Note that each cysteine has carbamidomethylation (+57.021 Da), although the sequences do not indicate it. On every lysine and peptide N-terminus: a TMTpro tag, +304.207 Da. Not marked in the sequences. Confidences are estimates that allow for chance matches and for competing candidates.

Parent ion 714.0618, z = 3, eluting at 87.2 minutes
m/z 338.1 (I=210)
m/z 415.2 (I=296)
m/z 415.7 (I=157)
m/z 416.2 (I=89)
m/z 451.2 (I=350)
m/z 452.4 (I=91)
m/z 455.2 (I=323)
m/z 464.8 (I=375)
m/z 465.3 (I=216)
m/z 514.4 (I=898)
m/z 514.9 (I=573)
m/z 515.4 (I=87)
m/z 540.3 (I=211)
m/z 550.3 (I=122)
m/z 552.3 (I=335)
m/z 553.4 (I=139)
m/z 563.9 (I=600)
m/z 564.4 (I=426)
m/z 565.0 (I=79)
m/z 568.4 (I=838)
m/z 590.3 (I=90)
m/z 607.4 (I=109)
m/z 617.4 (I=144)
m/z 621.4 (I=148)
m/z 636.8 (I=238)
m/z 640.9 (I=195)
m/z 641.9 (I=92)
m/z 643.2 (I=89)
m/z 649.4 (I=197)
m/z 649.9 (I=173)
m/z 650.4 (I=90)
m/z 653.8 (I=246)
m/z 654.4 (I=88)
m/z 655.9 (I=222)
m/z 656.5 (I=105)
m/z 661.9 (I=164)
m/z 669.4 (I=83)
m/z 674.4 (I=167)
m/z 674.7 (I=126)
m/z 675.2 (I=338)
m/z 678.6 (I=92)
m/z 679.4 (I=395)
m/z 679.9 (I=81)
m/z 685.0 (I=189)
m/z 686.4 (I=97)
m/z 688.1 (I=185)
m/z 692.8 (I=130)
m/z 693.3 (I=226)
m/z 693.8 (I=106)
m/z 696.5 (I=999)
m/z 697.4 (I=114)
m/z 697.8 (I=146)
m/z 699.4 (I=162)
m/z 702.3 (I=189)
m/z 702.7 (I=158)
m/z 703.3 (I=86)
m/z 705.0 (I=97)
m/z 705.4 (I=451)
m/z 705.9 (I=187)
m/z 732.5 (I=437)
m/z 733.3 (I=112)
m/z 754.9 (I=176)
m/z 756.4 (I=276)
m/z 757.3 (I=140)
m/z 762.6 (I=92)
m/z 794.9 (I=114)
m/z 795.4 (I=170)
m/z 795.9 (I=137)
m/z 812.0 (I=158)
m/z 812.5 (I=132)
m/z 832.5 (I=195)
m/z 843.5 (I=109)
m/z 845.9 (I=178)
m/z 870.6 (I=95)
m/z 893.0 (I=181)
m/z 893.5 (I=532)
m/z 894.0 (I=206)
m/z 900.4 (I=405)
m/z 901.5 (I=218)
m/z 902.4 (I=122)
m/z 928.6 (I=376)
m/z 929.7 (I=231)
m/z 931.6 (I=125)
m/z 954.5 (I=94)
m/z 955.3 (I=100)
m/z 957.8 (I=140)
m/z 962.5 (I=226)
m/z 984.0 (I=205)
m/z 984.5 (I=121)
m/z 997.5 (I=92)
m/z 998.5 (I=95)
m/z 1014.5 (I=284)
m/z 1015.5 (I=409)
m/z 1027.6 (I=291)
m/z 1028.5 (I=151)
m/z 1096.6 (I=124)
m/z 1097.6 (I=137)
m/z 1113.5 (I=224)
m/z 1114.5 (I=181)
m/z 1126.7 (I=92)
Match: AGALDPVVVNGSGFTLYR
How sure: firm
Lower-ranked matches: n/a
Modifications: only the fixed ones | Theoretical neutral mass: 2139.1649 Da | Error: -0.6 ppm | Matched intensity: 29% | Cleavages seen: 13 of 17 | Taxon: Streptomyces formicae | Measured neutral mass: 2139.164 Da | Order not shown by the fragments: A1-L4, Y17-R18
Peak identities: 338.1 -> y2; 451.2 -> y3; 552.3 -> y4; 699.4 -> y5; 756.4 -> y6; 843.5 -> y7; 900.4 -> y8; 1014.5 -> y9; 1113.5 -> y10; 656.5 -> y12++; 705.0 -> y13++; 762.6 -> y14++; 617.4 -> b4; 732.5 -> b5; 928.6 -> b7; 1027.6 -> b8; 1126.7 -> b9; 563.9 -> b9++; 649.4 -> b11++; 794.9 -> b14++; 452.4 -> y3 isotope; 553.4 -> y4 isotope; 733.3 -> b5 isotope; 757.3 -> y6 isotope; 901.5 -> y8 isotope; 929.7 -> b7 isotope; 1028.5 -> b8 isotope; 1114.5 -> y10 isotope

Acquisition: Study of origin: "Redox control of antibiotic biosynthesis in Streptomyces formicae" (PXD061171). Species sampled: Streptomyces formicae. Cleaved with trypsin. The fragmentation method was CID, and the measurements were made on Orbitrap Eclipse. Fragment tolerance: 0.5 m/z.